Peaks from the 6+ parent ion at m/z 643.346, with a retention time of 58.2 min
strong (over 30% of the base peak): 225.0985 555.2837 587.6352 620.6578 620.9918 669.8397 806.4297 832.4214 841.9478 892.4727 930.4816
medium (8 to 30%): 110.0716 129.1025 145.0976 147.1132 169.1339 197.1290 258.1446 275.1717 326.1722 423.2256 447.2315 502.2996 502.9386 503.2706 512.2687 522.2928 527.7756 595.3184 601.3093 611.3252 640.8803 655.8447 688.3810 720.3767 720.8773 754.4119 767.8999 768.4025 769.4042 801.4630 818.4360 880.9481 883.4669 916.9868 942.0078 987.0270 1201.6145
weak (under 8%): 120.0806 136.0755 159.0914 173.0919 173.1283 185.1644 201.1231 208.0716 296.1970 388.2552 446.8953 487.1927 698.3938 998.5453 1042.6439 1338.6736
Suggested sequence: SHFDGVRALAFHPVEPVLVTASEDHTLKLWNLQK, 99%
Modified residues: none
Matched intensity: 85%
Backbone bonds with an ion: 22 of 33
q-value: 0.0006
From protein: Striatin-3 (STRN3, Q13033)
Location: 478-511
Protein's organism: Homo sapiens
Precursor neutral mass: 3854.032 Da
Explained peaks: 147.1132 y1, 275.1717 y2, 388.2552 y3, 502.2996 y4, 688.3810 y5, 801.4630 y6, 1042.6439 y8, 640.8803 y10++, 698.3938 y11++, 806.4297 y13++, 841.9478 y14++, 892.4727 y15++, 595.3184 y15+++, 942.0078 y16++, 998.5453 y17++, 225.0985 b2, 487.1927 b4, 527.7756 b10++, 1201.6145 b11, 601.3093 b11++, 1338.6736 b12, 669.8397 b12++, 446.8953 b12+++, 767.8999 b14++, 512.2687 b14+++, 832.4214 b15++, 555.2837 b15+++, 880.9481 b16++, 587.6352 b16+++, 930.4816 b17++, 620.6578 b17+++, 987.0270 b18++, 129.1025 y1-H2O, 258.1446 y2-NH3, 883.4669 y15-H2O++, 145.0976 int TA-CO, 169.1339 int PV-CO, 173.0919 int TA, 173.1283 int VT-CO, 197.1290 int PV, 201.1231 int VT, 326.1722 int PVE, 423.2256 int PVEP, 522.2928 int PVEPV, 110.0716 immonium H, 120.0806 immonium F, 159.0914 immonium W, 620.9918 b17+++ M+1, 768.4025 b14++ M+1

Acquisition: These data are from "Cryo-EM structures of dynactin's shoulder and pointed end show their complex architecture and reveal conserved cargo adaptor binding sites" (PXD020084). This sample is of Homo sapiens origin. Conditions of this sample: run type: fraction series; material: purified dynactin complex from brain; treatment: BS3 crosslinking; dose: 1.5 mM BS3; time: 2 hours crosslinking at 4 °C; extract: strong cation exchange crosslink enrichment; fraction: SCX fractions 24-27. The proteins underwent trypsin digestion. Spectra from Orbitrap Fusion Lumos.